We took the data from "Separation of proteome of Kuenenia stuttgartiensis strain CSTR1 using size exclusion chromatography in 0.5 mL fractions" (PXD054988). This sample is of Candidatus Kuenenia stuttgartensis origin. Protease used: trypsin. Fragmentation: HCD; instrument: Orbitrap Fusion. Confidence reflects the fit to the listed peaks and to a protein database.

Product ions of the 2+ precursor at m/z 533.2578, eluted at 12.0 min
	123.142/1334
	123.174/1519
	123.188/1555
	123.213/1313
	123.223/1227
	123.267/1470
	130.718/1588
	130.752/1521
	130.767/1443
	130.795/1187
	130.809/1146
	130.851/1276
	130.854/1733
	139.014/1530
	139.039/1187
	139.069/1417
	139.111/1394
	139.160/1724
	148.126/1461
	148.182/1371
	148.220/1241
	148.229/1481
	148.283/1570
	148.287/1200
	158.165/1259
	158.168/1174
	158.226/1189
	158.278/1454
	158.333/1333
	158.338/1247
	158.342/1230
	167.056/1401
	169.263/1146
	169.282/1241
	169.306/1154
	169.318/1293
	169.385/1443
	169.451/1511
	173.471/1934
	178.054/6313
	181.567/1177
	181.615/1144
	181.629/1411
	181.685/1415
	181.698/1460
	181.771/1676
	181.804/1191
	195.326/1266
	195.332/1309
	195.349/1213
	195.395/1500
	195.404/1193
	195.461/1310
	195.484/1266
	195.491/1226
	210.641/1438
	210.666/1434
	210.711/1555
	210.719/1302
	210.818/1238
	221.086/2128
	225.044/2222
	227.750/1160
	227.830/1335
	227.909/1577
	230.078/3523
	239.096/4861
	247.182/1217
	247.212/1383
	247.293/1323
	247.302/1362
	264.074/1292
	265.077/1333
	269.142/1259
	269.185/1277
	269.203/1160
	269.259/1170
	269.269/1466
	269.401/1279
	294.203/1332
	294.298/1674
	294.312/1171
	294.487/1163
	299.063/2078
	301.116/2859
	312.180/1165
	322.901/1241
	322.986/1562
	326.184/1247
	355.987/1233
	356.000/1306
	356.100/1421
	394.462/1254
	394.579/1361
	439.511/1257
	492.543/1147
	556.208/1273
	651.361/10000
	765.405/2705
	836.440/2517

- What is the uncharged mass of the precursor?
  Neutral mass = 2 × (m/z − 1.00728) = 1064.501 Da.

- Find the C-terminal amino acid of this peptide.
  Arginine, R.

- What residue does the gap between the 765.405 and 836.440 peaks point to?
  With a residue mass of 71.037, alanine (A) matches the gap of 71.035.

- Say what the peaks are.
  m/z 312.180: y2
m/z 651.361: y5
m/z 326.184: y5(2+)
m/z 765.405: y6
m/z 836.440: y7
m/z 230.078: b2
m/z 301.116: b3
m/z 269.142: y4-NH3(2+)

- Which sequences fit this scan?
  NDANPEIHR - fairly confident, 95%

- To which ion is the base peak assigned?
  Assignment for m/z 651.361: y5, i.e. the last 5 residues (PEIHR), charge 1+.

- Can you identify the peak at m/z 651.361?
  m/z 651.361 is due to y5, that is, the last 5 residues (PEIHR), charge 1+.

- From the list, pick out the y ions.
  y2, y5, y6 and y7.

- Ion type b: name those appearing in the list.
  b2 and b3.